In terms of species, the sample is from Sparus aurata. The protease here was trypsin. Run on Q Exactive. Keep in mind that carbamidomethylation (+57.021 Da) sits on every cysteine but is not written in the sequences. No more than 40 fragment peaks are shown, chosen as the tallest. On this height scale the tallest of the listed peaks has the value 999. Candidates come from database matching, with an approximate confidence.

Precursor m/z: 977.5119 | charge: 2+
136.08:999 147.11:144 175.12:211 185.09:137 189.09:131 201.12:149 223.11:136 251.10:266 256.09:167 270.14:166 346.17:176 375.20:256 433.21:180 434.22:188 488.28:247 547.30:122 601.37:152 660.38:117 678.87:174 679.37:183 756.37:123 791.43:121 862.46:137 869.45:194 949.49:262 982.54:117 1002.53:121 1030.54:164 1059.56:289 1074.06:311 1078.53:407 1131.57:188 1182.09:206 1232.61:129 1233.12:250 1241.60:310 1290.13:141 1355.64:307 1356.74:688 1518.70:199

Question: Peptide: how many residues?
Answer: Its length is 17 residues.

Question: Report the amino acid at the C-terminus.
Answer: Lysine, i.e. K.

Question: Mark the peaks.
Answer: 147.11 -> y1, 375.20 -> y3, 488.28 -> y4, 601.37 -> y5, 1002.53 -> y8, 1059.56 -> y9, 678.87 -> y12^2, 251.10 -> b2, 346.17 -> b3-H2O, 433.21 -> b4-H2O, 223.11 -> a2, 185.09 -> int. PS, 201.12 -> int. SL, 136.08 -> Y immonium, 679.37 -> y12^2 iso1

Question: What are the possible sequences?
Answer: YSLSFPSIGQCIIINNK - 0.99
Probably mixed in: GSEYYNYESAMILAMGR/2 at m/z 977.94, with 175.12 -> y1, 434.22 -> y4, 547.30 -> y5, 660.38 -> y6, 791.43 -> y7, 862.46 -> y8, 949.49 -> y9, 1078.53 -> y10, 1241.60 -> y11, 1355.64 -> y12, 1518.70 -> y13